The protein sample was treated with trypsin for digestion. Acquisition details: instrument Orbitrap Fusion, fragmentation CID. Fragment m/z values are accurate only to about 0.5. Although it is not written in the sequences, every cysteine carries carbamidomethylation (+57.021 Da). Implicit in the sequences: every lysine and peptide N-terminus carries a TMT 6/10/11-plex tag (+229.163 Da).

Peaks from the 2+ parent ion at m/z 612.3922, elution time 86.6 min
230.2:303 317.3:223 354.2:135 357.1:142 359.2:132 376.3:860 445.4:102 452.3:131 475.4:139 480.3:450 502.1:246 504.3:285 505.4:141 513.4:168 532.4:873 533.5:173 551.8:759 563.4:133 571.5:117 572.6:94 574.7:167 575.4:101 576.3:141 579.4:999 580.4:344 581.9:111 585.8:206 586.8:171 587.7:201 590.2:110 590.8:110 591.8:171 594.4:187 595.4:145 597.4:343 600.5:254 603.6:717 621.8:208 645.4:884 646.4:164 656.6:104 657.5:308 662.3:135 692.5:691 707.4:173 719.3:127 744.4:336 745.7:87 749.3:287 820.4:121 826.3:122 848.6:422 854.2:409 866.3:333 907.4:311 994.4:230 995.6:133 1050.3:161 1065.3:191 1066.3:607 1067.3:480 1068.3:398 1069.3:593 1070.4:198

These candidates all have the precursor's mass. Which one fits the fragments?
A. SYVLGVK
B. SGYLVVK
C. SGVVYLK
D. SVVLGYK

It is A, SYVLGVK. How many b and y ions match? 12 for A, 7 for B, 5 for C and 4 for D.

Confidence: 99%
Assignments:
- 579.4: b3
- 645.4: y4
- 532.4: y3
- 376.3: y1
- 603.6: parent-H2O²⁺
- 692.5: b4
- 480.3: b2
- 848.6: b6
- 580.4: b3 isotope
- 744.4: y5
- 907.4: y6
- 749.3: b5
- 317.3: b1
- 533.5: y3 isotope
- 646.4: y4 isotope
- 475.4: y2
- 359.2: y1-NH3
- 452.3: a2